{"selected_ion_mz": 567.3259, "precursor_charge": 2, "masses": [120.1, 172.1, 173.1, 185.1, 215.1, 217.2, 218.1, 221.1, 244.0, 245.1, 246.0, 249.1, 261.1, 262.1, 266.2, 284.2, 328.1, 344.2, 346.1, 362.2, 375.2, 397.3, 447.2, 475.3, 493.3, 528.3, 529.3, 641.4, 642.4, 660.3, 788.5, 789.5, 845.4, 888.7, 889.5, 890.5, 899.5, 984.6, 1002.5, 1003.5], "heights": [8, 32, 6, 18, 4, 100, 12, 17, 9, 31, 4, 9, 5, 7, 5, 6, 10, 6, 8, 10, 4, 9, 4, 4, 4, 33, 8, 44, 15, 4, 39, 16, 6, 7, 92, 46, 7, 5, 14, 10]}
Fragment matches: 120.1 (imm. F), 185.1 (y1+), 217.2 (a2+), 245.1 (b2+), 266.2 (y2-H2O+), 284.2 (y2+), 328.1 (b3-H2O+), 346.1 (b3+), 397.3 (y3+), 475.3 (b4-H2O+), 493.3 (b4+), 528.3 (y4+), 529.3 (y4+ iso1), 641.4 (y5+), 642.4 (y5+ iso1), 788.5 (y6+), 789.5 (y6+ iso1), 889.5 (y7+), 890.5 (y7+ iso1), 984.6 (y8-H2O+), 1002.5 (y8+), 1003.5 (y8+ iso1)
Rank 1: MLTFLMLVR(+10) 99%
Modifications: a heavy SILAC label on R9 | Molecular formula: C46[13C]6H90N8[15N]4O11S2 | Theoretical neutral mass: 1132.6376 Da | Mass error: -0.3 ppm | Share of listed intensity explained: 77% | Source protein: Cullin-associated NEDD8-dissociated protein 1 (CAND1, Q86VP6) | Protein's organism: Homo sapiens

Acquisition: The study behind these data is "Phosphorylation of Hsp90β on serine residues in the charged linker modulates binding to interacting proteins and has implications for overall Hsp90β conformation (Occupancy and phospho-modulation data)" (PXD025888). Source organism: Homo sapiens. The peptides were measured on Orbitrap Fusion. Expect fragment mass errors of up to 0.5 m/z.